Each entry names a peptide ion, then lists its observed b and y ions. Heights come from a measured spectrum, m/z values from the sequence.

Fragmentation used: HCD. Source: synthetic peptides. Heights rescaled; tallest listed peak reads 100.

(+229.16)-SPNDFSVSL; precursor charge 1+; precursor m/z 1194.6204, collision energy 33
219.134	1	y2
317.202	64	b1
318.202	18	y3
414.255	2	b2
528.298	9	b3
643.325	100	b4
790.393	18	b5
877.425	23	b6
878.425	66	y8
976.494	8	b7
1063.526	2	b8

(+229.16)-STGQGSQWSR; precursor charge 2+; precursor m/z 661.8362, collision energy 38
175.119	96	y1
317.202	48	b1
418.250	19	b2
448.230	21	y3
475.271	23	b3
603.330	38	b4
660.351	42	b5
720.342	33	y6
747.383	40	b6
875.442	100	b7
905.422	35	y8
1006.470	38	y9
1148.553	29	b9

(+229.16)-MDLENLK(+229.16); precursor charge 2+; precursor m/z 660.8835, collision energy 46
361.211	20	b1
376.276	26	y1
476.238	100	b2
489.360	10	y2
589.322	17	b3
603.403	9	y3
718.364	23	b4
732.445	4	y4
832.407	15	b5
845.529	3	y5
945.491	2	b6
960.556	2	y6

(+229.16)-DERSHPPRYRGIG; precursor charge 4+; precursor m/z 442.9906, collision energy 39
315.674	10	b3²⁺
345.197	100	b1
359.190	3	b4²⁺
402.218	3	b8³⁺
409.735	5	y7²⁺
427.720	21	b5²⁺
432.574	12	y11³⁺
456.572	5	b9³⁺
458.262	48	y8²⁺
474.240	5	b2
475.588	72	y12³⁺
526.791	7	y9²⁺
565.309	8	y5
570.307	17	y10²⁺

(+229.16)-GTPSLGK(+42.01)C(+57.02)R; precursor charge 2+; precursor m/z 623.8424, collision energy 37
175.119	68	y1
287.192	50	b1
335.150	10	y2
388.239	100	b2
430.226	5	y7²⁺
456.771	4	b7²⁺
505.255	3	y3
562.277	19	y4
572.324	37	b4
675.361	10	y5
685.408	34	b5
742.430	33	b6
762.393	11	y6
859.445	92	y7
912.535	33	b7
960.493	11	y8

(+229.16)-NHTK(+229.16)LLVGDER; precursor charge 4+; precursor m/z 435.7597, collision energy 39
175.119	24	y1
241.140	31	b2²⁺
288.143	1	y5²⁺
291.664	24	b3²⁺
304.162	100	y2
313.864	54	b4³⁺
344.213	29	b1
351.559	19	b5³⁺
389.253	2	b6³⁺
419.188	3	y3
470.292	33	b4²⁺
476.210	27	y4
481.272	21	b2
526.834	14	b5²⁺
575.278	33	y5
579.856	8	y8²⁺
582.320	2	b3
583.377	3	b6²⁺
630.380	3	y9²⁺
688.362	13	y6
801.446	5	y7

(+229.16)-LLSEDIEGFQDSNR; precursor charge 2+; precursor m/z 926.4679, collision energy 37
175.119	32	y1
289.162	7	y2
343.254	85	b1
376.194	100	y3
456.338	36	b2
491.221	9	y4
543.370	15	b3
619.279	4	y5
672.413	11	b4
766.348	3	y6
787.440	59	b5
823.369	29	y7
900.524	12	b6
952.412	7	y8
1029.567	14	b7
1065.496	31	y9
1086.588	11	b8
1180.523	8	y10
1233.656	4	b9
1309.566	4	y11
1361.715	2	b10
1396.598	13	y12
1476.742	5	b11
1509.682	13	y13
1677.817	4	b13